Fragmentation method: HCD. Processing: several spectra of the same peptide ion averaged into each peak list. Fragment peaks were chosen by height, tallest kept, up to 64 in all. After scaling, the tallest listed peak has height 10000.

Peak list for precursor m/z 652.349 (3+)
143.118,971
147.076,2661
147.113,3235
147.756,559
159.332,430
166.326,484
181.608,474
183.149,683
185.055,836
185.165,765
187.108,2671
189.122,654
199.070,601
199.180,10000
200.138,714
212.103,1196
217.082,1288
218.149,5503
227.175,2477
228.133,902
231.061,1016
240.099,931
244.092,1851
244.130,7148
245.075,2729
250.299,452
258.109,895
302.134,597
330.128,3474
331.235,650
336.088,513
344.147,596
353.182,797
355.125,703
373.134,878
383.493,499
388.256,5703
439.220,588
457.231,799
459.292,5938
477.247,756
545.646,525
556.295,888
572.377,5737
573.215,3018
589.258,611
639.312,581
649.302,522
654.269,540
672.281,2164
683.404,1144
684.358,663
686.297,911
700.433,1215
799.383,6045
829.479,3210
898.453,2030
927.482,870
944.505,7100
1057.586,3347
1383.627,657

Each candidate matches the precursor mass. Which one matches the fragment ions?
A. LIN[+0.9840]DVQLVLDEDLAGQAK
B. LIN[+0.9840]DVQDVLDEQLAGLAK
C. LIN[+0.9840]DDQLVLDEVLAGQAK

Chosen: B (LIN[+0.9840]DVQDVLDEQLAGLAK). b and y ions matched to peaks: 6 for A, 16 for B and 4 for C.

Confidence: very high, 99%
Fragment ions: 199.180 is a2, 944.505 is y9, 799.383 is b7, 459.292 is y5, 572.377 is y6, 388.256 is y4, 218.149 is y2, 330.128 is N[+0.9840]DV internal, 1057.586 is y10, 147.113 is y1, 829.479 is y8, 245.075 is DE internal, 227.175 is b2, 898.453 is b8, 244.092 is QD internal, 217.082 is DE-CO internal, 700.433 is y7, 683.404 is y7-NH3, 231.061 is N[+0.9840]D internal, 240.099 is EQ-H2O internal, 228.133 is VQ internal, 258.109 is EQ internal, 556.295 is b5, 373.134 is DEQ internal, 927.482 is y9-NH3, 457.231 is b4, 200.138 is y2-H2O, 355.125 is DEQ-H2O internal, 684.358 is b6, 331.235 is y3, 344.147 is IN[+0.9840]D internal, 439.220 is b4-H2O